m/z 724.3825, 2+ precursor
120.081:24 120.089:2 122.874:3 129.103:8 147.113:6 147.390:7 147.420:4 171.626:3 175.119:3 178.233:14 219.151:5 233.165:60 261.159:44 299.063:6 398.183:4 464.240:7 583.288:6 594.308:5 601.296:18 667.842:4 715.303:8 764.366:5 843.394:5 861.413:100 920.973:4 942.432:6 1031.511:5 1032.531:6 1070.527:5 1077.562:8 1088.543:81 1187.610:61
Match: LFVGGLPYHTTDK, near certain
PTMs: none
Formula: C68H102N16O19
Theoretical neutral mass: 1446.7507 Da
Intensity explained: 86%
Bonds covered: 9 of 12
Ions assigned:
120.081 24 imm F
120.089 2 ?
122.874 3 ?
129.103 8 y1-H2O
147.113 6 y1
147.390 7 ?
147.420 4 ?
171.626 3 ?
175.119 3 ?
178.233 14 ?
219.151 5 ?
233.165 60 a2
261.159 44 b2
299.063 6 ?
398.183 4 internal PYH
464.240 7 y4
583.288 6 y5-H2O
594.308 5 y11²⁺
601.296 18 y5
667.842 4 y12²⁺
715.303 8 internal PYHTTD
764.366 5 y6
843.394 5 y7-H2O
861.413 100 y7
920.973 4 ?
942.432 6 ?
1031.511 5 y9
1032.531 6 ?
1070.527 5 y10-H2O
1077.562 8 ?
1088.543 81 y10
1187.610 61 y11

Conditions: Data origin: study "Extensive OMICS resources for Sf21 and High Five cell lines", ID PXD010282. Species in the dataset: Spodoptera frugiperda and Trichoplusia ni. Conditions of this sample: strain: High Five; material: cells; extract: tryptic peptides, high pH reversed-phase prefractionated; method: MaxQuant Andromeda peak list, HCD FTMS. The proteins were cleaved with trypsin. Charge deconvolution was applied to those fragments whose charge was readable.